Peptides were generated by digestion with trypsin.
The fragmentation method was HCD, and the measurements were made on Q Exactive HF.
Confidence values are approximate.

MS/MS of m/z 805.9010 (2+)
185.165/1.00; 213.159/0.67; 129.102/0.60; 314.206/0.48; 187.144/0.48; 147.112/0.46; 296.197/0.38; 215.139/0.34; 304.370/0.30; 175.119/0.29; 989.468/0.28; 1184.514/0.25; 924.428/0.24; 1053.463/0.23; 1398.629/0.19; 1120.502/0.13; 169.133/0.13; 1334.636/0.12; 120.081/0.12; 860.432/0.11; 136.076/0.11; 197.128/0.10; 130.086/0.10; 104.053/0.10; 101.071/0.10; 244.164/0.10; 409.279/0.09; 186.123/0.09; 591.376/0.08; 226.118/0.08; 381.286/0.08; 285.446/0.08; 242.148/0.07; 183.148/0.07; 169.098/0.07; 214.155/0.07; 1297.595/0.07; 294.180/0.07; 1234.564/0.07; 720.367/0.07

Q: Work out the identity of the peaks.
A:
a2	185.165
b2	213.159
y1-18	129.102
b3	314.206
IT-28 internal	187.144
y1	147.112
b3-18	296.197
IT internal	215.139
y9-64	989.468
y10	1184.514
y8	924.428
y9	1053.463
y12	1398.629
y10-64	1120.502
y12-64	1334.636
y8-64	860.432
IT-18 internal	197.128
y1-17	130.086
immonium M	104.053
immonium Q	101.071
b4-18	409.279
GK internal	186.123
y11	1297.595
y6	720.367

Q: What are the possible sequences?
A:
- VITLMEGM[Oxidation]MEQGKK [strong]
- VITLMEGMM[Oxidation]EQGKK [very weak]

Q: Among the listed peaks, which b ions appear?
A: b2 and b3.